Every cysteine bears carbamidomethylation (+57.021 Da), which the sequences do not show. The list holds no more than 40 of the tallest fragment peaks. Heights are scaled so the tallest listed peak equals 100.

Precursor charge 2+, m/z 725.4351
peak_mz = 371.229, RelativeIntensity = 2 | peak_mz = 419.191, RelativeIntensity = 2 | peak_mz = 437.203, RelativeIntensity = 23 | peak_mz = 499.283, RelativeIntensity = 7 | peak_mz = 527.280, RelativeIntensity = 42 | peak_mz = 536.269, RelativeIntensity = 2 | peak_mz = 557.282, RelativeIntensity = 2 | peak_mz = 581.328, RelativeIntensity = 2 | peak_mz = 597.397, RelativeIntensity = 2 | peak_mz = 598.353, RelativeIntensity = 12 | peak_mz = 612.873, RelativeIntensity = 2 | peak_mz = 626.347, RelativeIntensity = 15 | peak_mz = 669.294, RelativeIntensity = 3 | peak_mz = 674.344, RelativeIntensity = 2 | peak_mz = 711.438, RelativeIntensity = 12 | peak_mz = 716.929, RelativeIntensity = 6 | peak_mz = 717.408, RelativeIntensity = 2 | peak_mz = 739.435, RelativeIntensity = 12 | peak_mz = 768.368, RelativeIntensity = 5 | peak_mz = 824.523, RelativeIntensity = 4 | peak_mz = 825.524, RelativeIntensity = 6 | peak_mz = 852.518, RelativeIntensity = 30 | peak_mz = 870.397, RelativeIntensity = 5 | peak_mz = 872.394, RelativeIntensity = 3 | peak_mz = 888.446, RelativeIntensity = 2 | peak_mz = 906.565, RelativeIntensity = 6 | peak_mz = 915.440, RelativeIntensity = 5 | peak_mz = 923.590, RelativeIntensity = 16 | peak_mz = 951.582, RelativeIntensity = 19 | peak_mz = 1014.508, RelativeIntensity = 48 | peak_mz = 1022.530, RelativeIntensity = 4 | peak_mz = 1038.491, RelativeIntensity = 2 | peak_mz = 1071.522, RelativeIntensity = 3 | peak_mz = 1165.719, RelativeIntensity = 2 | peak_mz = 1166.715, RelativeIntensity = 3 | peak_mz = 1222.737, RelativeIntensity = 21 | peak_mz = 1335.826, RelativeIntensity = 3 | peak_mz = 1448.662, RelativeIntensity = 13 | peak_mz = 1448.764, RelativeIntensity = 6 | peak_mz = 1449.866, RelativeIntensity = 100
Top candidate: NIGK(hib)VLLVPGPEK (high)
Molecular formula: C67H116N16O19
Calculated mass: 1448.8603 Da
Share of listed intensity explained: 69%
Backbone bonds with an ion: 8 of 12
Protein: Synaptic vesicle membrane protein VAT-1 homolog (Vat1, Q62465)
Location: 392-404
Organism: Mus musculus
Precursor neutral mass: 1448.856 Da
Order not shown by the fragments: P9-K13
Peak identities:
y5 527.280
y6 626.347
y7 739.435
y8 852.518
y9 951.582
y10 1165.719
y11 1222.737
y12 1335.826
b4 499.283
b5 598.353
b6 711.438
b7 824.523
b8 923.590
b5-NH3 581.328
b8-NH3 906.565
parent-NH3^2 716.929
parent 1449.866
int(GK(hib)V) 371.229
y10 13C 1166.715

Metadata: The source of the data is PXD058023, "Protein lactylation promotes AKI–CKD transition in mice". The sample under study is from Mus musculus. Recorded for this sample: material: kidney. Digestion was done with trypsin. The data come from timsTOF Pro. Where isotope peaks gave a fragment's charge, it was converted to its singly charged m/z.